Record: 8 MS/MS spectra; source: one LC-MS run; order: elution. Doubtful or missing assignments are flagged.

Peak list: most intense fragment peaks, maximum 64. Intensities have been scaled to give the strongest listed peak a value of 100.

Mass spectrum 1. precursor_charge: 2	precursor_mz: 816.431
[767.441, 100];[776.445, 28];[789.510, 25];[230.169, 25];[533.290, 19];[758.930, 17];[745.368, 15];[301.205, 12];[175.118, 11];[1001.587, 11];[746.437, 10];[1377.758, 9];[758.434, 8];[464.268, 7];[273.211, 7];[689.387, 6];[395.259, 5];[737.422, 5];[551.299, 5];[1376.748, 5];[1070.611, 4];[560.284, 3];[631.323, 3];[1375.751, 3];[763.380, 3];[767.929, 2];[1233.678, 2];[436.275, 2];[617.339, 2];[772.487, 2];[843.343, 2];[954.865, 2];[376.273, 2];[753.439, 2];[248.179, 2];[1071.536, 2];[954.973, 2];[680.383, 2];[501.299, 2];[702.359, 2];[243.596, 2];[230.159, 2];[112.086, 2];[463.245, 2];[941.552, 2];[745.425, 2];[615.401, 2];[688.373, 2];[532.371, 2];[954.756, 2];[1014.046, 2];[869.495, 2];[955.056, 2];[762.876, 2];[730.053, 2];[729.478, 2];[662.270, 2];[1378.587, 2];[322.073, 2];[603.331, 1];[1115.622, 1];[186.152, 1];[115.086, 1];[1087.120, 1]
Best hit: (+229.16)-AYS(+79.97)PDGTVK(+229.16)R (confidence 0.99)
Calculated monoisotopic mass: 1630.8486 Da
Intensity explained: 63%
Cleavages seen: 6 of 9
Marked peaks:
[767.441, 100] precursor-98^2+;[776.445, 28] ?;[789.510, 25] y5;[230.169, 25] tag ion;[533.290, 19] b3-98;[758.930, 17] ?;[745.368, 15] b5-98;[301.205, 12] b1;[175.118, 11] y1;[1001.587, 11] y7;[746.437, 10] ?;[1377.758, 9] ?;[758.434, 8] ?;[464.268, 7] b2;[273.211, 7] a1;[689.387, 6] ?;[395.259, 5] y5^2+;[737.422, 5] ?;[551.299, 5] ?;[1376.748, 5] ?;[1070.611, 4] y8-98;[560.284, 3] ?;[631.323, 3] ?;[1375.751, 3] ?;[763.380, 3] ?;[767.929, 2] ?;[1233.678, 2] y9-98;[436.275, 2] a2;[617.339, 2] y9-98^2+;[772.487, 2] y5-17;[843.343, 2] b5;[954.865, 2] ?;[376.273, 2] ?;[753.439, 2] ?;[248.179, 2] ?;[1071.536, 2] ?;[954.973, 2] ?;[680.383, 2] b9-98^2+;[501.299, 2] y7^2+;[702.359, 2] ?;[243.596, 2] ?;[230.159, 2] ?;[112.086, 2] imm(R-17);[463.245, 2] ?;[941.552, 2] ?;[745.425, 2] ?;[615.401, 2] internal-GTVK(+229.16);[688.373, 2] ?;[532.371, 2] y2;[954.756, 2] ?;[1014.046, 2] ?;[869.495, 2] ?;[955.056, 2] ?;[762.876, 2] ?;[730.053, 2] ?;[729.478, 2] ?;[662.270, 2] ?;[1378.587, 2] ?;[322.073, 2] ?;[603.331, 1] ?;[1115.622, 1] ?;[186.152, 1] ?;[115.086, 1] ?;[1087.120, 1] ?

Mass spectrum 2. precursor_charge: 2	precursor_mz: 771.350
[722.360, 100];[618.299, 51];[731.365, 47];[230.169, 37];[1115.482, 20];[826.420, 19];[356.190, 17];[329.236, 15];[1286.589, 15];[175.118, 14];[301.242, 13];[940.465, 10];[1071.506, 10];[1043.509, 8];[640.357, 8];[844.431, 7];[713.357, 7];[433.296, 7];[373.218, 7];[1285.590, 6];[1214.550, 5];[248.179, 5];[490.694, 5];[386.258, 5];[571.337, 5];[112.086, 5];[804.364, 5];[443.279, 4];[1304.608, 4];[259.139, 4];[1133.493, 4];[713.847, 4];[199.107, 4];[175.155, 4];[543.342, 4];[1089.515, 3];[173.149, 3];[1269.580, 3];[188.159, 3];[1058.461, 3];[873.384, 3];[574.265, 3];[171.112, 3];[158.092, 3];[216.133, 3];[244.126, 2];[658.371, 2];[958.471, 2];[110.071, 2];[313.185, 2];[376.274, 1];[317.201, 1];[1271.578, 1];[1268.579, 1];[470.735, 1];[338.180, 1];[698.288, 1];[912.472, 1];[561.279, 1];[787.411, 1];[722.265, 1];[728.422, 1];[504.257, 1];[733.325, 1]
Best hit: (+229.16)-VGGQS(+79.97)ADGGMPTR (confidence 0.99)
Calculated monoisotopic mass: 1540.6908 Da
Intensity explained: 68%
Cleavages seen: 11 of 12
Marked peaks:
[722.360, 100] precursor-98^2+;[618.299, 51] y6;[731.365, 47] ?;[230.169, 37] tag ion;[1115.482, 20] y12-98;[826.420, 19] b7-98;[356.190, 17] y3-17;[329.236, 15] b1;[1286.589, 15] ?;[175.118, 14] y1;[301.242, 13] a1;[940.465, 10] b9-98;[1071.506, 10] b10-98;[1043.509, 8] ?;[640.357, 8] b5-98;[844.431, 7] ?;[713.357, 7] ?;[433.296, 7] ?;[373.218, 7] y3;[1285.590, 6] ?;[1214.550, 5] ?;[248.179, 5] ?;[490.694, 5] ?;[386.258, 5] b2;[571.337, 5] b4;[112.086, 5] imm(R-17);[804.364, 5] y8;[443.279, 4] b3;[1304.608, 4] ?;[259.139, 4] y2-17;[1133.493, 4] ?;[713.847, 4] ?;[199.107, 4] internal-PT;[175.155, 4] ?;[543.342, 4] a4;[1089.515, 3] ?;[173.149, 3] ?;[1269.580, 3] ?;[188.159, 3] ?;[1058.461, 3] y11-98;[873.384, 3] y9-98;[574.265, 3] ?;[171.112, 3] internal-PT-28;[158.092, 3] y1-17;[216.133, 3] ?;[244.126, 2] ?;[658.371, 2] ?;[958.471, 2] ?;[110.071, 2] ?;[313.185, 2] ?;[376.274, 1] ?;[317.201, 1] ?;[1271.578, 1] ?;[1268.579, 1] ?;[470.735, 1] ?;[338.180, 1] ?;[698.288, 1] ?;[912.472, 1] ?;[561.279, 1] y5;[787.411, 1] ?;[722.265, 1] ?;[728.422, 1] ?;[504.257, 1] y4;[733.325, 1] y7

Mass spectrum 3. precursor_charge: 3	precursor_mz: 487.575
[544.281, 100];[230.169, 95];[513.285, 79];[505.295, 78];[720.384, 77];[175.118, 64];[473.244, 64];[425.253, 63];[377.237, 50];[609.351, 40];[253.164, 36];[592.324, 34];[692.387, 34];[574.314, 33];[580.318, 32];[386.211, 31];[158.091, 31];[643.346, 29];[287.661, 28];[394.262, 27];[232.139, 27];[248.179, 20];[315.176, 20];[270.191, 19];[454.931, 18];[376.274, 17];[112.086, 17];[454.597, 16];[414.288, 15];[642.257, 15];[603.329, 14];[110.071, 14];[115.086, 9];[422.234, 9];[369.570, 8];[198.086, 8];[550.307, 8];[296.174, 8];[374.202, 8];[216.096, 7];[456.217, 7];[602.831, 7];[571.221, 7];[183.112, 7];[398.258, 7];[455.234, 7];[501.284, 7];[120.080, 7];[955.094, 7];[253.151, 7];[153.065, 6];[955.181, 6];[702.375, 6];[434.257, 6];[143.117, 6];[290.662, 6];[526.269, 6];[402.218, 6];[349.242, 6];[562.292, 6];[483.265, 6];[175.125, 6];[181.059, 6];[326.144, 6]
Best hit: (+229.16)-FQSQVASAT(+79.97)GR (confidence 0.95)
Calculated monoisotopic mass: 1459.7023 Da
Intensity explained: 58%
Cleavages seen: 8 of 10
Marked peaks:
[544.281, 100] y6-98;[230.169, 95] tag ion;[513.285, 79] ?;[505.295, 78] b2;[720.384, 77] b4;[175.118, 64] y1;[473.244, 64] y5-98;[425.253, 63] ?;[377.237, 50] b1;[609.351, 40] ?;[253.164, 36] ?;[592.324, 34] b3;[692.387, 34] a4;[574.314, 33] b3-18;[580.318, 32] ?;[386.211, 31] y4-98;[158.091, 31] y1-17;[643.346, 29] y7-98;[287.661, 28] ?;[394.262, 27] ?;[232.139, 27] y2;[248.179, 20] ?;[315.176, 20] y3-98;[270.191, 19] ?;[454.931, 18] ?;[376.274, 17] ?;[112.086, 17] imm(R-17);[454.597, 16] ?;[414.288, 15] ?;[642.257, 15] y6;[603.329, 14] ?;[110.071, 14] ?;[115.086, 9] ?;[422.234, 9] ?;[369.570, 8] ?;[198.086, 8] internal-QS-18;[550.307, 8] ?;[296.174, 8] ?;[374.202, 8] ?;[216.096, 7] internal-QS;[456.217, 7] ?;[602.831, 7] ?;[571.221, 7] y5;[183.112, 7] ?;[398.258, 7] ?;[455.234, 7] ?;[501.284, 7] ?;[120.080, 7] imm(F);[955.094, 7] ?;[253.151, 7] ?;[153.065, 6] ?;[955.181, 6] ?;[702.375, 6] b4-18;[434.257, 6] ?;[143.117, 6] ?;[290.662, 6] ?;[526.269, 6] ?;[402.218, 6] ?;[349.242, 6] a1;[562.292, 6] ?;[483.265, 6] ?;[175.125, 6] ?;[181.059, 6] ?;[326.144, 6] ?

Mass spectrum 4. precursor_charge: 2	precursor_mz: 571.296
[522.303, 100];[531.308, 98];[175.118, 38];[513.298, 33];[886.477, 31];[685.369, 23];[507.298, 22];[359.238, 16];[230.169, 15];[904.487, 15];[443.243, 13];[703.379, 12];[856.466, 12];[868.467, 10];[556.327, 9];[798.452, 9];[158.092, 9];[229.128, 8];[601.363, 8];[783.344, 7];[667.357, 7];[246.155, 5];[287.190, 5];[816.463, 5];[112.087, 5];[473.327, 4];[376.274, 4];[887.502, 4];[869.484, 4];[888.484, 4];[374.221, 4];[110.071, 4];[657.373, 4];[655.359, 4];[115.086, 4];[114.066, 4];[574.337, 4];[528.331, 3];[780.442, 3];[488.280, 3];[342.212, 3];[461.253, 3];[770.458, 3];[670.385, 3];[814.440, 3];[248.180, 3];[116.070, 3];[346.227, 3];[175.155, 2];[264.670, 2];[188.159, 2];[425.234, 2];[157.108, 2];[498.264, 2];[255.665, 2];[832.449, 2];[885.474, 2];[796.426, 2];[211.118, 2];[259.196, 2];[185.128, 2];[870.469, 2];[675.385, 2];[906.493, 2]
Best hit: (+229.16)-GSS(+79.97)IELAR (confidence 0.98)
Calculated monoisotopic mass: 1140.5743 Da
Intensity explained: 47%
Cleavages seen: 7 of 7
Marked peaks:
[522.303, 100] precursor-98^2+;[531.308, 98] ?;[175.118, 38] y1;[513.298, 33] ?;[886.477, 31] ?;[685.369, 23] b5-98;[507.298, 22] ?;[359.238, 16] y3;[230.169, 15] tag ion;[904.487, 15] ?;[443.243, 13] b3-98;[703.379, 12] ?;[856.466, 12] ?;[868.467, 10] ?;[556.327, 9] b4-98;[798.452, 9] b6-98;[158.092, 9] y1-17;[229.128, 8] y2-17;[601.363, 8] y5;[783.344, 7] b5;[667.357, 7] ?;[246.155, 5] y2;[287.190, 5] b1;[816.463, 5] ?;[112.087, 5] imm(R-17);[473.327, 4] ?;[376.274, 4] ?;[887.502, 4] ?;[869.484, 4] b7-98;[888.484, 4] ?;[374.221, 4] b2;[110.071, 4] ?;[657.373, 4] ?;[655.359, 4] ?;[115.086, 4] ?;[114.066, 4] ?;[574.337, 4] ?;[528.331, 3] ?;[780.442, 3] ?;[488.280, 3] y4;[342.212, 3] y3-17;[461.253, 3] ?;[770.458, 3] ?;[670.385, 3] y6-98;[814.440, 3] ?;[248.180, 3] ?;[116.070, 3] ?;[346.227, 3] a2;[175.155, 2] ?;[264.670, 2] ?;[188.159, 2] ?;[425.234, 2] ?;[157.108, 2] y1-18;[498.264, 2] ?;[255.665, 2] ?;[832.449, 2] ?;[885.474, 2] ?;[796.426, 2] ?;[211.118, 2] ?;[259.196, 2] a1;[185.128, 2] internal-LA;[870.469, 2] ?;[675.385, 2] ?;[906.493, 2] ?

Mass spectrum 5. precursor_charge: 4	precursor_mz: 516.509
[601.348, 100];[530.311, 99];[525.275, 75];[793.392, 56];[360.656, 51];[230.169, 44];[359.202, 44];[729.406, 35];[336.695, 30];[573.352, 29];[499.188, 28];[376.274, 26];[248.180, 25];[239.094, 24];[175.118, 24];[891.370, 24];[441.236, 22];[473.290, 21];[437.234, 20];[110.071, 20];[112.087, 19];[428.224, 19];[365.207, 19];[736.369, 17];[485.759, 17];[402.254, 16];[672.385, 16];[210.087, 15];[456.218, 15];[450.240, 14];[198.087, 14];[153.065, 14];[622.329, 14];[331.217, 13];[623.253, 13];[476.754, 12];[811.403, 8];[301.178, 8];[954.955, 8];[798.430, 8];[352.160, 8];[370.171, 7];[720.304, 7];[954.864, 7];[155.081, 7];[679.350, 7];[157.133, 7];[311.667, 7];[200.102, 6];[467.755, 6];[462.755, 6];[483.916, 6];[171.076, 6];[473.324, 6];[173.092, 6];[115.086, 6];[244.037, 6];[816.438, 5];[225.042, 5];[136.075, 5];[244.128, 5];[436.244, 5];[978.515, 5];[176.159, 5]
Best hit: (+229.16)-TAAGAAGSTAAIGGGPPS(+79.97)PSR (confidence 0.98)
Calculated monoisotopic mass: 2062.0047 Da
Intensity explained: 64%
Cleavages seen: 13 of 20
Marked peaks:
[601.348, 100] b5;[530.311, 99] b4;[525.275, 75] y5-98;[793.392, 56] y9-98;[360.656, 51] y6^2+;[230.169, 44] tag ion;[359.202, 44] y3;[729.406, 35] b7;[336.695, 30] ?;[573.352, 29] a5;[499.188, 28] ?;[376.274, 26] ?;[248.180, 25] ?;[239.094, 24] ?;[175.118, 24] y1;[891.370, 24] y9;[441.236, 22] ?;[473.290, 21] b3;[437.234, 20] ?;[110.071, 20] ?;[112.087, 19] imm(R-17);[428.224, 19] y4-98;[365.207, 19] ?;[736.369, 17] y8-98;[485.759, 17] ?;[402.254, 16] b2;[672.385, 16] b6;[210.087, 15] ?;[456.218, 15] ?;[450.240, 14] ?;[198.087, 14] ?;[153.065, 14] ?;[622.329, 14] y6-98;[331.217, 13] b1;[623.253, 13] y5;[476.754, 12] ?;[811.403, 8] ?;[301.178, 8] ?;[954.955, 8] ?;[798.430, 8] b8-18;[352.160, 8] ?;[370.171, 7] ?;[720.304, 7] y6;[954.864, 7] ?;[155.081, 7] internal-GP;[679.350, 7] y7-98;[157.133, 7] ?;[311.667, 7] y6-98^2+;[200.102, 6] internal-AAG;[467.755, 6] ?;[462.755, 6] ?;[483.916, 6] ?;[171.076, 6] ?;[473.324, 6] ?;[173.092, 6] internal-TA;[115.086, 6] ?;[244.037, 6] ?;[816.438, 5] b8;[225.042, 5] ?;[136.075, 5] ?;[244.128, 5] internal-TAA;[436.244, 5] ?;[978.515, 5] ?;[176.159, 5] ?

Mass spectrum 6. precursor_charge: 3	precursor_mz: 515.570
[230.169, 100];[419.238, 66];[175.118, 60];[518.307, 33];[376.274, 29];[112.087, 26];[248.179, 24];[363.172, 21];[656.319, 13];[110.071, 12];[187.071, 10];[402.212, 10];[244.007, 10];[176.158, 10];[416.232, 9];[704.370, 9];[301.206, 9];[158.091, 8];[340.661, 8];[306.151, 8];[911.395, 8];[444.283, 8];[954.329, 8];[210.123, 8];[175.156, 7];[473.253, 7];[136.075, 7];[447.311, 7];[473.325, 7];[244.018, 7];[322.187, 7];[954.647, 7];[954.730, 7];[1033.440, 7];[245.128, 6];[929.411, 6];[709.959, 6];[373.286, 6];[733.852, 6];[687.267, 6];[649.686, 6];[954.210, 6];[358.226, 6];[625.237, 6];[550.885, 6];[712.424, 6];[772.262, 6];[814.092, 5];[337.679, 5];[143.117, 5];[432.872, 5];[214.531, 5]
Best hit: (+229.16)-ADGS(+79.97)NSGEVPFR (confidence 0.70); alternatively (+229.16)-ADGSNS(+79.97)GEVPFR (confidence 0.25)
The fragments leave the site open.
Marked peaks for the first candidate:
[230.169, 100] tag ion;[419.238, 66] y3;[175.118, 60] y1;[518.307, 33] y4;[376.274, 29] ?;[112.087, 26] imm(R-17);[248.179, 24] ?;[363.172, 21] ?;[656.319, 13] b5-98;[110.071, 12] ?;[187.071, 10] ?;[402.212, 10] y3-17;[244.007, 10] ?;[176.158, 10] ?;[416.232, 9] b2;[704.370, 9] y6;[301.206, 9] b1;[158.091, 8] y1-17;[340.661, 8] ?;[306.151, 8] ?;[911.395, 8] ?;[444.283, 8] ?;[954.329, 8] ?;[210.123, 8] y3^2+;[175.156, 7] ?;[473.253, 7] b3;[136.075, 7] ?;[447.311, 7] ?;[473.325, 7] ?;[244.018, 7] ?;[322.187, 7] y2;[954.647, 7] ?;[954.730, 7] ?;[1033.440, 7] ?;[245.128, 6] ?;[929.411, 6] b8-98;[709.959, 6] ?;[373.286, 6] ?;[733.852, 6] ?;[687.267, 6] ?;[649.686, 6] ?;[954.210, 6] ?;[358.226, 6] ?;[625.237, 6] ?;[550.885, 6] ?;[712.424, 6] ?;[772.262, 6] ?;[814.092, 5] ?;[337.679, 5] ?;[143.117, 5] ?;[432.872, 5] ?;[214.531, 5] ?

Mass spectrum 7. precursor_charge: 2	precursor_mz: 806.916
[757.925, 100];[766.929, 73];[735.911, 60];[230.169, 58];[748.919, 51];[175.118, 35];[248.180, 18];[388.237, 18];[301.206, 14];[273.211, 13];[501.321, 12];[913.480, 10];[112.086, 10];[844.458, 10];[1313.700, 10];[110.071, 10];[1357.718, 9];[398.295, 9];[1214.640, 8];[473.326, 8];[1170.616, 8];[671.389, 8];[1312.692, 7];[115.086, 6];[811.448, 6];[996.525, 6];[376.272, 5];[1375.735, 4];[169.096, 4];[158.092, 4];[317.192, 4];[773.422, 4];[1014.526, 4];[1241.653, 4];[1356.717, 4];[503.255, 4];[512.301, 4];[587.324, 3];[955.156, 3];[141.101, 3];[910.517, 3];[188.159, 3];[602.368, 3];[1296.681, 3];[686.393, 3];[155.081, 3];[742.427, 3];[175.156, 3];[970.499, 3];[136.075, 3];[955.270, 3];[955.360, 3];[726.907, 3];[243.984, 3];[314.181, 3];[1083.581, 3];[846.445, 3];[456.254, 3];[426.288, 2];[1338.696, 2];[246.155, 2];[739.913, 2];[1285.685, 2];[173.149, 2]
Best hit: (+229.16)-ASLTS(+79.97)ASVQGAGVR (confidence 0.99)
Calculated monoisotopic mass: 1611.8184 Da
Intensity explained: 48%
Cleavages seen: 9 of 13
Marked peaks:
[757.925, 100] precursor-98^2+;[766.929, 73] ?;[735.911, 60] ?;[230.169, 58] tag ion;[748.919, 51] ?;[175.118, 35] y1;[248.180, 18] ?;[388.237, 18] b2;[301.206, 14] b1;[273.211, 13] a1;[501.321, 12] b3;[913.480, 10] y10-98;[112.086, 10] imm(R-17);[844.458, 10] y9;[1313.700, 10] ?;[110.071, 10] ?;[1357.718, 9] ?;[398.295, 9] ?;[1214.640, 8] y13-98;[473.326, 8] a3;[1170.616, 8] ?;[671.389, 8] b5-98;[1312.692, 7] ?;[115.086, 6] ?;[811.448, 6] ?;[996.525, 6] ?;[376.272, 5] ?;[1375.735, 4] ?;[169.096, 4] ?;[158.092, 4] y1-17;[317.192, 4] ?;[773.422, 4] y8;[1014.526, 4] y11-98;[1241.653, 4] b12-98;[1356.717, 4] ?;[503.255, 4] ?;[512.301, 4] ?;[587.324, 3] y6;[955.156, 3] ?;[141.101, 3] ?;[910.517, 3] ?;[188.159, 3] ?;[602.368, 3] b4;[1296.681, 3] ?;[686.393, 3] y7;[155.081, 3] ?;[742.427, 3] b6-98;[175.156, 3] ?;[970.499, 3] ?;[136.075, 3] ?;[955.270, 3] ?;[955.360, 3] ?;[726.907, 3] ?;[243.984, 3] ?;[314.181, 3] y3-17;[1083.581, 3] ?;[846.445, 3] ?;[456.254, 3] ?;[426.288, 2] ?;[1338.696, 2] ?;[246.155, 2] ?;[739.913, 2] ?;[1285.685, 2] ?;[173.149, 2] ?

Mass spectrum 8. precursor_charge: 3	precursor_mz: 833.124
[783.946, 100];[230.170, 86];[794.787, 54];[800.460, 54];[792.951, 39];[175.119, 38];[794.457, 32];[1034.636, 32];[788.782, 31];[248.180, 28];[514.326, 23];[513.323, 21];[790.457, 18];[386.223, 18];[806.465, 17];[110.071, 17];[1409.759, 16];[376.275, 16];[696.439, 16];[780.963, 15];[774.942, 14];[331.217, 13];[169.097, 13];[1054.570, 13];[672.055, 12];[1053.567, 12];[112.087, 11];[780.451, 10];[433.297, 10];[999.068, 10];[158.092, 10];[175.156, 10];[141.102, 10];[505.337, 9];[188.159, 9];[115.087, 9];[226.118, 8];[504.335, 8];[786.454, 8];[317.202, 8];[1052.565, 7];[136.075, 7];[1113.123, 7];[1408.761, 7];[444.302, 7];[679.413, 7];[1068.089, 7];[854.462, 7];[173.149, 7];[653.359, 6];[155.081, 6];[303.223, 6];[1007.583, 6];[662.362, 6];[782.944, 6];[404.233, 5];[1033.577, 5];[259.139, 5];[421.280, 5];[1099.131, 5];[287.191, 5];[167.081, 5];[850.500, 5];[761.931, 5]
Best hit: (+229.16)-SS(+79.97)PAERPSVSRPGALPPILTR (confidence 0.85)
Calculated monoisotopic mass: 2496.3417 Da
Intensity explained: 35%
Cleavages seen: 6 of 20
Marked peaks:
[783.946, 100] ?;[230.170, 86] tag ion;[794.787, 54] ?;[800.460, 54] precursor-98^3+;[792.951, 39] ?;[175.119, 38] y1;[794.457, 32] ?;[1034.636, 32] y10;[788.782, 31] ?;[248.180, 28] ?;[514.326, 23] ?;[513.323, 21] ?;[790.457, 18] ?;[386.223, 18] b2-98;[806.465, 17] ?;[110.071, 17] ?;[1409.759, 16] ?;[376.275, 16] ?;[696.439, 16] y6;[780.963, 15] y15^2+;[774.942, 14] ?;[331.217, 13] ?;[169.097, 13] ?;[1054.570, 13] ?;[672.055, 12] y19^3+;[1053.567, 12] ?;[112.087, 11] imm(R-17);[780.451, 10] ?;[433.297, 10] ?;[999.068, 10] y19-17^2+;[158.092, 10] y1-17;[175.156, 10] ?;[141.102, 10] ?;[505.337, 9] ?;[188.159, 9] ?;[115.087, 9] ?;[226.118, 8] internal-PGA;[504.335, 8] ?;[786.454, 8] ?;[317.202, 8] b1;[1052.565, 7] ?;[136.075, 7] ?;[1113.123, 7] b20-98^2+;[1408.761, 7] ?;[444.302, 7] ?;[679.413, 7] y6-17;[1068.089, 7] ?;[854.462, 7] ?;[173.149, 7] ?;[653.359, 6] ?;[155.081, 6] ?;[303.223, 6] ?;[1007.583, 6] y19^2+;[662.362, 6] ?;[782.944, 6] ?;[404.233, 5] ?;[1033.577, 5] ?;[259.139, 5] y2-17;[421.280, 5] internal-LPPI;[1099.131, 5] ?;[287.191, 5] ?;[167.081, 5] ?;[850.500, 5] y16-17^2+;[761.931, 5] ?

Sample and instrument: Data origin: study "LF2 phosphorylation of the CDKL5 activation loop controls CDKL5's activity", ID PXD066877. Material from Chlamydomonas reinhardtii was analysed. The study asks how the kinase CDKL5 (LF5) is activated by LF2 and how its loss changes cilia in Chlamydomonas. Purified flagella from wild type and lf5 mutant cells, along with CDKL5 mutant and rescued strains, were compared by TMT-labelled proteomics and phosphoproteomics. Each run holds a TMT mix of several strains. Sample details: method: TMT 6-plex, Q Exactive Plus. Digestion: trypsin. Fragmentation method: HCD.